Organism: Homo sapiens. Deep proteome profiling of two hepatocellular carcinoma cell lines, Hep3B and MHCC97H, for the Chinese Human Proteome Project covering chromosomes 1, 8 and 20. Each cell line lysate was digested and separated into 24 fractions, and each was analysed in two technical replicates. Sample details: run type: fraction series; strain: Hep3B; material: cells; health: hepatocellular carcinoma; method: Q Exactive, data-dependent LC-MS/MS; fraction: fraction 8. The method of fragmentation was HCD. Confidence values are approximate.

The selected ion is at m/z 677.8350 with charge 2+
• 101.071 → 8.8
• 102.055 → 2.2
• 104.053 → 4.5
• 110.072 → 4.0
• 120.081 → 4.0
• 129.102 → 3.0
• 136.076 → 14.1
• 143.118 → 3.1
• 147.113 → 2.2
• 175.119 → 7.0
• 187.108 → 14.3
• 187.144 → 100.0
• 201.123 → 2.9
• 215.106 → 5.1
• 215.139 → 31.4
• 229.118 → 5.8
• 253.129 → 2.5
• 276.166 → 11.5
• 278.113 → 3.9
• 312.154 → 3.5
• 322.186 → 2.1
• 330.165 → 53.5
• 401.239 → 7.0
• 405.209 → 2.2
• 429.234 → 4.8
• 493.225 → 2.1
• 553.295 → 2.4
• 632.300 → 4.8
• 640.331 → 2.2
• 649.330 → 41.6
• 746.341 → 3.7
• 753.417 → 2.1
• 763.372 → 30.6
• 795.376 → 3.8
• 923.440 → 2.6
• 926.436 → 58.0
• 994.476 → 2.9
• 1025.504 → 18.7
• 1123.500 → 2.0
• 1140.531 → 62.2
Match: TLDVYNPFETR
Confidence: 99%
Chemical formula: C61H91N15O20
Mass error: -0.8 ppm
Taxon: Homo sapiens
Marked peaks: [(175.119, "y1"), (276.166, "y2"), (405.209, "y3"), (649.330, "y5"), (763.372, "y6"), (926.436, "y7"), (1025.504, "y8"), (1140.531, "y9"), (215.139, "b2"), (330.165, "b3"), (429.234, "b4"), (632.300, "y5-NH3"), (746.341, "y6-NH3"), (1123.500, "y9-NH3"), (312.154, "b3-H2O"), (187.144, "a2"), (401.239, "a4"), (201.123, "LD-CO internal"), (229.118, "LD internal"), (278.113, "YN internal"), (102.055, "imm(E)"), (120.081, "imm(F)"), (136.076, "imm(Y)")]